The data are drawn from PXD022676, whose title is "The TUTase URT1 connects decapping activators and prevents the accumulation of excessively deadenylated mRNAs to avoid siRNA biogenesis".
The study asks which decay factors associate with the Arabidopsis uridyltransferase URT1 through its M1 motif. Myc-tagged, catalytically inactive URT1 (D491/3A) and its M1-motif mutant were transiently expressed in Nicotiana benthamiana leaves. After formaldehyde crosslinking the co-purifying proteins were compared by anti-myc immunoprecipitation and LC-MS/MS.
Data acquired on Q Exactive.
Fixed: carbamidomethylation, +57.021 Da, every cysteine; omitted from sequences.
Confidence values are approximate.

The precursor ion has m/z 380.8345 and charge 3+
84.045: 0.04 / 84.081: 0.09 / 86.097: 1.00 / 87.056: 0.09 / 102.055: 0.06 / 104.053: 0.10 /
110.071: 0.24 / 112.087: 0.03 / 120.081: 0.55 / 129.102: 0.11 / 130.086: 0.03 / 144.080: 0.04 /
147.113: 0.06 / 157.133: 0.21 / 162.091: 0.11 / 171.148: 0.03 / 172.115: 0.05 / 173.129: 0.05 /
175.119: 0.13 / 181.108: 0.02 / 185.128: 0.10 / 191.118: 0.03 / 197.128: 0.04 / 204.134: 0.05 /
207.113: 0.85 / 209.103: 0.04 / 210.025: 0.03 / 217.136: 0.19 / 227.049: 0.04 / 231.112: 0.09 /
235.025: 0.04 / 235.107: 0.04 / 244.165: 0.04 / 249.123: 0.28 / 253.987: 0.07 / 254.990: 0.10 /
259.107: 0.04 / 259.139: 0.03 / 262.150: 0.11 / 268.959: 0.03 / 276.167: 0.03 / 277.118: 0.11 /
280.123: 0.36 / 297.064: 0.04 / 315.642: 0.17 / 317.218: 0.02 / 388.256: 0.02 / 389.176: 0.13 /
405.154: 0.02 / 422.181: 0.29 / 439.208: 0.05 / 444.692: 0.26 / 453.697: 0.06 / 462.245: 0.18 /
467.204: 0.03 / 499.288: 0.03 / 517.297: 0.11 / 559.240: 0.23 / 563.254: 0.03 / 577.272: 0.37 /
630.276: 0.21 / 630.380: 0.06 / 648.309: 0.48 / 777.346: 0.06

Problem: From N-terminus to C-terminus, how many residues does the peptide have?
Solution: It contains 9 residues.

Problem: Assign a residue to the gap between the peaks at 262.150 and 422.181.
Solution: Gap: 160.031 | Match: cysteine (C) with carbamidomethylation | Residue mass: 160.031

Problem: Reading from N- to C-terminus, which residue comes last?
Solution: R (arginine).

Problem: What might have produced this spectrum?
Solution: SFEFAHCSR
Match probability: 0.99

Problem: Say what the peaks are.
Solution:
84.045 imm(E-H2O)
102.055 imm(E)
110.071 imm(H)
112.087 imm(R-NH3)
120.081 imm(F)
175.119 y1+
181.108 int(AH-CO)
207.113 a2+
209.103 int(AH)
235.107 b2+
249.123 int(FE-CO)
259.107 int(FE-H2O)
262.150 y2+
277.118 int(FE)
280.123 y4++
315.642 y5++
389.176 y6++
405.154 y3-NH3+
422.181 y3+
444.692 y7-H2O++
453.697 y7++
559.240 y4+
630.276 y5+
777.346 y6+

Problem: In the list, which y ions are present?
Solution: y1, y2, y3, y4, y5, y6 and y7.